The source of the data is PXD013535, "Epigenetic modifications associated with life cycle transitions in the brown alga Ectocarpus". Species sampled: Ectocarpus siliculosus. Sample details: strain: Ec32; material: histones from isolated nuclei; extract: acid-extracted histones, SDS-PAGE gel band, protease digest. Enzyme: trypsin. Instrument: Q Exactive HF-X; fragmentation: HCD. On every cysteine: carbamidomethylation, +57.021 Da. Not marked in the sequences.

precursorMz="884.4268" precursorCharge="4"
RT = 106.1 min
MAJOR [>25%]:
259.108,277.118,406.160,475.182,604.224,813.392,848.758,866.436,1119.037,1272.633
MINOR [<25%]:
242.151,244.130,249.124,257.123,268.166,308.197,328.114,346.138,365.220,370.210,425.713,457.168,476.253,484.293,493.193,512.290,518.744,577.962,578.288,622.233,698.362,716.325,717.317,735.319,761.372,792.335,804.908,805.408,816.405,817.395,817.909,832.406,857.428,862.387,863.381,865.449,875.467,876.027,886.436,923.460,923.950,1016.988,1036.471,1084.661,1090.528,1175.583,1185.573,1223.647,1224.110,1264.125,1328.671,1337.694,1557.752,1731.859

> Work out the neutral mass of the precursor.
A neutral mass of 3533.678 Da follows from (m/z − 1.00728) × 4.

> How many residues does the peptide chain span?
31 residues long.

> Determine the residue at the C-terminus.
It is arginine (R).

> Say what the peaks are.
242.151 int. IGA; 249.124 a2; 257.123 int. GAQ; 259.108 b2-H2O; 268.166 int. PIG; 277.118 b2; 308.197 int. PPI; 365.220 int. PPIG; 370.210 int. IGAQ; 406.160 b3; 425.713 y6 2+; 475.182 b4-H2O; 493.193 b4; 512.290 int. PPIGF; 518.744 y8 2+; 577.962 y15 3+; 604.224 b5-H2O; 622.233 b5; 698.362 int. PPIGFW; 717.317 b6-H2O; 735.319 b6; 761.372 y13 2+; 792.335 b7; 816.405 y21 3+; 817.909 y14 2+; 832.406 y6-H2O; 848.758 y22 3+; 857.428 y15-H2O 2+; 863.381 b8; 866.436 y15 2+; 923.950 y16 2+; 1016.988 y17 2+; 1036.471 y8; 1090.528 y18 2+; 1119.037 y19 2+; 1175.583 y20 2+; 1224.110 y21 2+; 1264.125 y22-NH3 2+; 1272.633 y22 2+; 1731.859 y15

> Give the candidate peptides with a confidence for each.
(+42.01)-SFESEIGAQPPIGFWDPLGLVTDADQERFDR - almost certain, 99%

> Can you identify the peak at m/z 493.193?
It is b4 at m/z 493.193: the first 4 residues (SFES), charge 1+.

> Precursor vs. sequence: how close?
Error +1.2 ppm vs. calculated m/z 884.4258.

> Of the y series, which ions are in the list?
y6, y8, y13, y14, y15, y16, y17, y18, y19, y20, y21 and y22.